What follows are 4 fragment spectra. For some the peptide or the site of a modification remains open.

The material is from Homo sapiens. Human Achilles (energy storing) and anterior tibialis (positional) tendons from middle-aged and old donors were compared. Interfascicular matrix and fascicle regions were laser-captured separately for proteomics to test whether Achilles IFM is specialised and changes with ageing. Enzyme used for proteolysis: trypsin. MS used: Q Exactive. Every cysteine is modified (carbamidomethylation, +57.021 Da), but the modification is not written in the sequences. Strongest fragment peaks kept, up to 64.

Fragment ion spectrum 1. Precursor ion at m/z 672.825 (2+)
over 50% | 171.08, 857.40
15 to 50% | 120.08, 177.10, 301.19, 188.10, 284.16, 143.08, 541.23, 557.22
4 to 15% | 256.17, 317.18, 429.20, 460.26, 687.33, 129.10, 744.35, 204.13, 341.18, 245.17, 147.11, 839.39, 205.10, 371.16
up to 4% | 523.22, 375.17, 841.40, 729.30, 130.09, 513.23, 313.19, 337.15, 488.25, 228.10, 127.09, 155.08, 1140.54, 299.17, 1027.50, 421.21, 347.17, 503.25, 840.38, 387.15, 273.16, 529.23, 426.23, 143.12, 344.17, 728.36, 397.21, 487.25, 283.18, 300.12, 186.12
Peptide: GFP(+15.99)GLP(+15.99)GPSGEP(+15.99)GK - 70%
Ions assigned: 120.08 Imm-F | 129.10 y1-18 | 130.09 y1-17 | 147.11 y1 | 177.10 a2 | 186.12 y2-18 | 204.13 y2 | 205.10 b2 | 284.16 int. P(+15.99)GL | 299.17 y3-18 | 300.12 int. GEP(+15.99) | 317.18 y3 | 341.18 int. GLP(+15.99)G | 344.17 y7^2 | 347.17 a4 | 371.16 int. PSGE | 375.17 b4 | 387.15 int. SGEP(+15.99) | 397.21 int. P(+15.99)GLP(+15.99) | 429.20 y9^2 | 460.26 a5 | 488.25 b5 | 503.25 y5 | 541.23 int. P(+15.99)GPSGE | 687.33 y7 | 744.35 y8 | 839.39 y9-18 | 840.38 y9-17 | 857.40 y9 | 1027.50 y11 | 1140.54 y12

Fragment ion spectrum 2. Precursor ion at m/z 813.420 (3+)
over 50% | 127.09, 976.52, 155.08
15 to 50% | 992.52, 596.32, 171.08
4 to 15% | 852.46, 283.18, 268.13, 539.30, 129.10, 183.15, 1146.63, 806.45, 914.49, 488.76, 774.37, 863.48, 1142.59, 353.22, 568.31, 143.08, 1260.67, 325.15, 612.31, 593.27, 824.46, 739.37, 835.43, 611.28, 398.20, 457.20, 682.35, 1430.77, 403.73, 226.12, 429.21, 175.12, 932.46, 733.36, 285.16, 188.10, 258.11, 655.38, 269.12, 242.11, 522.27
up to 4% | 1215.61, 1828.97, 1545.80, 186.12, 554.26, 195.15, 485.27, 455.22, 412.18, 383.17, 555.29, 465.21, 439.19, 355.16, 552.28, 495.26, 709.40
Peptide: GPP(+15.99)GSAGAPGKDGLNGLP(+15.99)GPIGPP(+15.99)GPR - 65%
Ions assigned: 127.09 a2 | 143.08 int. P(+15.99)G-28 | 155.08 b2 | 171.08 int. P(+15.99)G | 175.12 y1 | 186.12 int. GK | 226.12 int. GAP | 258.11 int. P(+15.99)GS | 268.13 b3 | 283.18 int. PGK | 285.16 int. GLN | 325.15 b4 | 355.16 int. PP(+15.99)GS | 398.20 int. PGKD | 403.73 y8^2 | 412.18 b5 | 455.22 int. PGKDG | 457.20 int. P(+15.99)GSAGA | 465.21 b6-18 | 488.76 y10^2 | 522.27 y5-17 | 539.30 y5 | 568.31 int. PGKDGL | 593.27 b8-18 | 596.32 y6 | 611.28 b8 | 709.40 y7 | 806.45 y8 | 863.48 y9 | 914.49 y19^2 | 976.52 y10 | 1142.59 y25^2 | 1146.63 y12 | 1260.67 y13 | 1430.77 y15 | 1545.80 y16

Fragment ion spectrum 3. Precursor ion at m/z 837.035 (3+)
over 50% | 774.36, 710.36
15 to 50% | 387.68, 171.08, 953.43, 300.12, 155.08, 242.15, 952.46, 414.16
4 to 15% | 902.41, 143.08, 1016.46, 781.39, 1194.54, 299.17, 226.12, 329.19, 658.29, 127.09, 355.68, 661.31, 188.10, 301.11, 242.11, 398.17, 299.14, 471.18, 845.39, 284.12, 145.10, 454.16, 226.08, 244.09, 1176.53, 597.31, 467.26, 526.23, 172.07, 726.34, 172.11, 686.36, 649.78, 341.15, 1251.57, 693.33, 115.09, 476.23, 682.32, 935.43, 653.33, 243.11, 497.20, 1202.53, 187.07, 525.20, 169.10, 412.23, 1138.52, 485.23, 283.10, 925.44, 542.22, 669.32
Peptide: GDAGP(+15.99)AGPKGEPGSP(+15.99)GENGAP(+15.99)GQM(+15.99)GPR - 25%; GDAGPAGP(+15.99)KGEPGSP(+15.99)GENGAP(+15.99)GQM(+15.99)GPR - 10%
The peaks do not settle the modification site.
Ions assigned, taking the likeliest candidate: 127.09 int. GP-28 | 143.08 int. GP(+15.99)-28 | 155.08 int. GP | 171.08 int. GP(+15.99) | 172.07 int. NG | 187.07 int. DA | 226.08 b3-18 | 226.12 int. AGP | 242.11 int. AGP(+15.99) | 243.11 int. NGA | 244.09 b3 | 283.10 b4-18 | 284.12 int. GEP | 299.14 int. P(+15.99)GQ | 300.12 int. P(+15.99)GE | 301.11 b4 | 329.19 y3 | 341.15 int. GEPG | 355.68 y7-64^2 | 387.68 y7^2 | 412.23 y4-64 | 414.16 b5 | 467.26 int. P(+15.99)AGPK | 471.18 int. P(+15.99)GENG | 476.23 y4 | 542.22 b7 | 597.31 y6-64 | 649.78 y13-17^2 | 658.29 y13^2 | 661.31 y6 | 710.36 y7-64 | 774.36 y7 | 781.39 y8-64 | 845.39 y8 | 902.41 y9 | 925.44 a11 | 935.43 b11-18 | 952.46 y10-64 | 953.43 b11 | 1016.46 y10 | 1138.52 y12-64 | 1176.53 b14-18 | 1194.54 b14 | 1202.53 y12 | 1251.57 y13-64

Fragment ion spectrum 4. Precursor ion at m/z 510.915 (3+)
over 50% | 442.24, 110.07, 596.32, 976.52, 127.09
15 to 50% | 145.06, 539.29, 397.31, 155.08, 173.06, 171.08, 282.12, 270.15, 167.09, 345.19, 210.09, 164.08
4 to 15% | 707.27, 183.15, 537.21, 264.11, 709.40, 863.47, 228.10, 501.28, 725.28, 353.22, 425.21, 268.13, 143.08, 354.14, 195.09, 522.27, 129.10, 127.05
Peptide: DGTSGHP(+15.99)GPIGPP(+15.99)GPR - 50%; DGTSGHP(+15.99)GPIGPPGP(+15.99)R - 20%
The peaks do not settle the modification site.
Ions assigned, taking the likeliest candidate: 110.07 Imm-H | 127.09 int. GP-28 | 143.08 int. P(+15.99)G-28 | 145.06 a2 | 155.08 int. GP | 167.09 int. GH-28 | 171.08 int. P(+15.99)G | 173.06 b2 | 195.09 int. GH | 264.11 int. SGH-18 | 268.13 int. P(+15.99)GP | 270.15 y5^2 | 282.12 int. SGH | 354.14 b8-18^2 | 425.21 y4-17 | 442.24 y4 | 522.27 y5-17 | 537.21 b6-18 | 539.29 y5 | 596.32 y6 | 707.27 b8-18 | 709.40 y7 | 725.28 b8 | 863.47 y9 | 976.52 y10